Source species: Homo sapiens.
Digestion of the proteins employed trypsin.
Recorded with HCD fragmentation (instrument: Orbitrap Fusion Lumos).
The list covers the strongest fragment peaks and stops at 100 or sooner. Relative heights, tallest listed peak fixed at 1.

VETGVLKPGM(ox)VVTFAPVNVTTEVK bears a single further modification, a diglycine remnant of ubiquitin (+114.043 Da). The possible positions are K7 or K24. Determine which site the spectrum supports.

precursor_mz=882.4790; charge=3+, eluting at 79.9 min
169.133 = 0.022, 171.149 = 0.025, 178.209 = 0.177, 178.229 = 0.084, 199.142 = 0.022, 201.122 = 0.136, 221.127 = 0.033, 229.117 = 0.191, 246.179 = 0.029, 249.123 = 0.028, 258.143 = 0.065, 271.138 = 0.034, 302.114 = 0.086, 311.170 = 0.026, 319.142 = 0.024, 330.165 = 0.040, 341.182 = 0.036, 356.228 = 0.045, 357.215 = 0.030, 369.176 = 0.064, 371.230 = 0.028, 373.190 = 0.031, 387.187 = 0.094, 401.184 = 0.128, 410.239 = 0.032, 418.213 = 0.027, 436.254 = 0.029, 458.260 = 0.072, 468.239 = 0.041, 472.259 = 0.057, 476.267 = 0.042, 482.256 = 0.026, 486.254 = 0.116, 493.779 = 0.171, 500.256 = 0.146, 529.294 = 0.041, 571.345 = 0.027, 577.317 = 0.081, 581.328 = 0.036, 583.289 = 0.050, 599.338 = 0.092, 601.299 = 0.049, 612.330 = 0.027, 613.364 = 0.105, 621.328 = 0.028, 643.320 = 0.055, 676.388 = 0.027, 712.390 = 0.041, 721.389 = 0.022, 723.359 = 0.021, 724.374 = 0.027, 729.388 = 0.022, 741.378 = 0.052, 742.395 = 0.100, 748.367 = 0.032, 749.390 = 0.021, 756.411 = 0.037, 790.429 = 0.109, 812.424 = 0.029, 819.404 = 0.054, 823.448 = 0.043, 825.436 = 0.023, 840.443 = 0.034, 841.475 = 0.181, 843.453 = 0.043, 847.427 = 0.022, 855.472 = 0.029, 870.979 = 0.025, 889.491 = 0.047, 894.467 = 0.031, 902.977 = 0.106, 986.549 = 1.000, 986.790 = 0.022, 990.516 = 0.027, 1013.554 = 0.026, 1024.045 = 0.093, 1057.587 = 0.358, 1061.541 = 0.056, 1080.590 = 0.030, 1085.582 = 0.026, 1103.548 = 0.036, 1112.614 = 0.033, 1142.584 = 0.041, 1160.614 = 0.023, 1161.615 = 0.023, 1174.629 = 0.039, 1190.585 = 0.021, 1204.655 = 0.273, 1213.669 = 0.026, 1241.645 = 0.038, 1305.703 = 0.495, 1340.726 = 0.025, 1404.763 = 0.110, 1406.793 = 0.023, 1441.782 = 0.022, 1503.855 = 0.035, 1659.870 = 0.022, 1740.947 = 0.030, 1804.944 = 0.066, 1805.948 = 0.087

With the modification at K7, the peptide reads VETGVLK(gg)PGM(ox)VVTFAPVNVTTEVK. With the modification on K7 there is a fit to y9 at 986.549, y10 at 1057.587 and y12 at 1305.703; with it on K24 there is not.

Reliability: confident
Interpreted peaks:
- internal VV-CO, 171.149
- internal VV, 199.142
- a2, 201.122
- internal TF-CO, 221.127
- b2, 229.117
- y2, 246.179
- internal TF, 249.123
- internal TGV, 258.143
- internal PGM(ox), 302.114
- internal PVN, 311.170
- b3, 330.165
- internal LK(gg), 356.228
- y3-H2O, 357.215
- b4-H2O, 369.176
- internal TGVL, 371.230
- b4, 387.187
- internal PGM(ox)V, 401.184
- internal PVNV, 410.239
- y4-H2O, 458.260
- b5-H2O, 468.239
- y4, 476.267
- b5, 486.254
- y9++, 493.779
- y10++, 529.294
- a6, 571.345
- y5, 577.317
- b6-H2O, 581.328
- b6, 599.338
- internal PGM(ox)VVT, 601.299
- b11-H2O++, 612.330
- b11++, 621.328
- y6, 676.388
- b13-H2O++, 712.390
- b13++, 721.389
- y7, 790.429
- b7, 841.475
- y17-CH4SO++, 870.979
- y8, 889.491
- y17-NH3++, 894.467
- y17++, 902.977
- y9, 986.549
- y18++, 1024.045
- y10, 1057.587
- y19++, 1080.590
- b20++, 1085.582
- b10, 1142.584
- y11, 1204.655
- b11, 1241.645
- y12, 1305.703
- b12, 1340.726
- y13, 1404.763
- b13, 1441.782
- y14, 1503.855
- b15, 1659.870
- y17-CH4SO, 1740.947
- y17, 1804.944
- y17 iso1, 1805.948